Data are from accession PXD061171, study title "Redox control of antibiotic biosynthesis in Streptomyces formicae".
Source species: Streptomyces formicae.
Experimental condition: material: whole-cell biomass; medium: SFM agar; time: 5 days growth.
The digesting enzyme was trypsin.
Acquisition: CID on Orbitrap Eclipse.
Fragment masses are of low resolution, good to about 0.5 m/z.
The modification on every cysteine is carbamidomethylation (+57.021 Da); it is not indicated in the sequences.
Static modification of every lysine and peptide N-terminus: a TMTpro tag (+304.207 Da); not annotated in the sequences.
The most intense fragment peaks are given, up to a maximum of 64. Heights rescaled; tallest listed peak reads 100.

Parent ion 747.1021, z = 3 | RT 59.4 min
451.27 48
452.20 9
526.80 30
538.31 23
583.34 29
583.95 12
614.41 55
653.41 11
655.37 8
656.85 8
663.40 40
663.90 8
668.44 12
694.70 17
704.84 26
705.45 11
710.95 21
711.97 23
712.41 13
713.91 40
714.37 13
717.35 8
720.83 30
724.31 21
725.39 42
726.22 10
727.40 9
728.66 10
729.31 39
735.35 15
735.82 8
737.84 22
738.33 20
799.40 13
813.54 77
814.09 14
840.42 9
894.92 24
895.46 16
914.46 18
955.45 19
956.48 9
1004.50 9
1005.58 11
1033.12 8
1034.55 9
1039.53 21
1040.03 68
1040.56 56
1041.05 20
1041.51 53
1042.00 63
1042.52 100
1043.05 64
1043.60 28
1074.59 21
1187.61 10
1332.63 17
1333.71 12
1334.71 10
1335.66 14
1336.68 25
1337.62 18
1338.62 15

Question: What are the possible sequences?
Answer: KVSEICTAQYK
Match confidence: very strong
Lower-ranked matches: none in contention

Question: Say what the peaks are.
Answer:
y1 451.27
y1+i 452.20
b4²⁺ 526.80
b5²⁺ 583.34
y2 614.41
b6-NH3²⁺ 655.37
b6²⁺ 663.40
b7²⁺ 713.91
y4 813.54
y5 914.46
y6 1074.59
y7 1187.61

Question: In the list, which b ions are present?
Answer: b4, b5, b6 and b7.

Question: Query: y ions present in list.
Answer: y1, y2, y4, y5, y6 and y7.